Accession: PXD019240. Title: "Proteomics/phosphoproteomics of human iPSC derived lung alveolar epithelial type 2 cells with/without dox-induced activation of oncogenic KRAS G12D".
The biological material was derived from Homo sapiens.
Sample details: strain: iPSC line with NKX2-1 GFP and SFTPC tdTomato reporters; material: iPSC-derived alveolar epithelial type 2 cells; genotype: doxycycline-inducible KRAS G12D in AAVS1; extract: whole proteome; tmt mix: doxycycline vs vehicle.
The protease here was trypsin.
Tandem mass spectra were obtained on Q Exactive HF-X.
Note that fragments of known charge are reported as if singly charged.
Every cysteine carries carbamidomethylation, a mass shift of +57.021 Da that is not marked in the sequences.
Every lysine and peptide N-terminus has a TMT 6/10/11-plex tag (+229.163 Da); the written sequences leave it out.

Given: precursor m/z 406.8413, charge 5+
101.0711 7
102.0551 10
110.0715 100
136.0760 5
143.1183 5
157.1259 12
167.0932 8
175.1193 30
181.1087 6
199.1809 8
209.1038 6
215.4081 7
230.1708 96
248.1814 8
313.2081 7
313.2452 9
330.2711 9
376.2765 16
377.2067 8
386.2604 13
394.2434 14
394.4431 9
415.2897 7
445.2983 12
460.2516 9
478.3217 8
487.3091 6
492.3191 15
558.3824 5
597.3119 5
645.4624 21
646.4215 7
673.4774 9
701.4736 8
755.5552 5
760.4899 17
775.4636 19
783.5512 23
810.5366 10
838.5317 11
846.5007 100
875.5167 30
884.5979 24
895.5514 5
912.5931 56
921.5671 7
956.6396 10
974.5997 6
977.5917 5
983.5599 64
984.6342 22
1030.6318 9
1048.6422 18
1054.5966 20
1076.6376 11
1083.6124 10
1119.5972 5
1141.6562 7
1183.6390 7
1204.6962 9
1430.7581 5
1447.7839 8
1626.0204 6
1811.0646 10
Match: M[+15.9949]LKEAHAEKNR - 99%
Formula: C79[13C]12H155N22[15N]3O24S; Calculated monoisotopic mass: 2029.1711 Da; Intensity explained: 52%; Cleavages seen: 8 of 10; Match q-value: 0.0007; Precursor neutral mass: 2029.170 Da
Interpreted peaks:
175.12 → y_1+
646.42 → y_3+
775.46 → y_4+
846.50 → y_5+
983.56 → y_6+
1054.60 → y_7+
1183.64 → y_8+
377.21 → b_1+
783.55 → b_3-CH4SO+
912.59 → b_4-CH4SO+
102.06 → imm. E
110.07 → imm. H
230.17 → tag ion